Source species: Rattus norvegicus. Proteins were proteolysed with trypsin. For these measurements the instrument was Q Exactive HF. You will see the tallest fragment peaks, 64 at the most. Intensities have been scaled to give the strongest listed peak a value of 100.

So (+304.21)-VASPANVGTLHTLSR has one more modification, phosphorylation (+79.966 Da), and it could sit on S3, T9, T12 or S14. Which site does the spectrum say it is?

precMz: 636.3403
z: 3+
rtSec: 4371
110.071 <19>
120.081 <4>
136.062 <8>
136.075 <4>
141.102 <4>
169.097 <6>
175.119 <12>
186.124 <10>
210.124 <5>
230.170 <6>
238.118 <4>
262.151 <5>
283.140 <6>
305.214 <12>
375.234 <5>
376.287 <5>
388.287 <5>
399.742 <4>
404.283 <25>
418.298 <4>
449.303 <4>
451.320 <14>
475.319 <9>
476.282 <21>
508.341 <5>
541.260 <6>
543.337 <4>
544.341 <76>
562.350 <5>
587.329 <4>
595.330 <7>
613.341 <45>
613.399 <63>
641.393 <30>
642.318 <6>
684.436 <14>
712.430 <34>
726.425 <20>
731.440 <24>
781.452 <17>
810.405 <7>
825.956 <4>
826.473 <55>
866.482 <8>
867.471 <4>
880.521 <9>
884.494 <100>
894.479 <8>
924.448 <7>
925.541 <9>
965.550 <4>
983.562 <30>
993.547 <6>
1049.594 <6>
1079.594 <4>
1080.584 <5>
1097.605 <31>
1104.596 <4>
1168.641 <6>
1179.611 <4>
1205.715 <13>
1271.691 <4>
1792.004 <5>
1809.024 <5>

The answer is S3, corresponding to (+304.21)-VAS(+79.97)PANVGTLHTLSR. The observation of y8 at 884.494, b6 at 924.448 and y10 at 1097.605 is consistent with S3 and inconsistent with T9. It is S3, and not T12, that fits y5 at 613.341, y8 at 884.494 and y10 at 1097.605. There is a fit between y5 at 613.341, y8 at 884.494 and y10 at 1097.605 and S3, and none between y5 at 613.341, y8 at 884.494 and y10 at 1097.605 and S14.

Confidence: very strong
Identified fragments: 110.071 is imm(H) | 141.102 is int(PA-CO) | 169.097 is int(PA) | 175.119 is y1 | 262.151 is y2 | 283.140 is int(PAN) | 305.214 is whole tag | 375.234 is y3 | 376.287 is a1 | 404.283 is b1 | 475.319 is b2 | 476.282 is y4 | 544.341 is b3-H3PO4 | 595.330 is y5-H2O | 613.341 is y5 | 641.393 is b4-H3PO4 | 642.318 is b3 | 712.430 is b5-H3PO4 | 726.425 is y6 | 810.405 is b5 | 826.473 is b6-H3PO4 | 866.482 is y8-H2O | 867.471 is y8-NH3 | 884.494 is y8 | 924.448 is b6 | 925.541 is b7-H3PO4 | 965.550 is y9-H2O | 983.562 is y9 | 1079.594 is y10-H2O | 1080.584 is y10-NH3 | 1097.605 is y10 | 1168.641 is y11